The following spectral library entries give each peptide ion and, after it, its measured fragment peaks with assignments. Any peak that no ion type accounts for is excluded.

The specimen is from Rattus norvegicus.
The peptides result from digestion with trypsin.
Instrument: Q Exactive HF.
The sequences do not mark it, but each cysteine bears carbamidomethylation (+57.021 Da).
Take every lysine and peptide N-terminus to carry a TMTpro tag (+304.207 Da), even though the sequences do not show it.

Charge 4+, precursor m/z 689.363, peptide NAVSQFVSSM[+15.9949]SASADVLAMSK
120.081|85 "immonium F"; 187.108|13 "int(VS)"; 216.098|11 "int(SQ)"
258.145|10 "int(AVS)"; 305.215|23 "cleaved tag"; 451.320|88 "y1"
538.352|59 "y2"; 589.364|30 "b3"; 658.385|11 "b4-H2O"
669.392|32 "y3"; 676.396|18 "b4"; 740.429|27 "y4"
804.456|55 "b5"; 951.518|23 "b6"; 1050.596|100 "b7"
1137.626|11 "b8"
Chance of being right: 0.99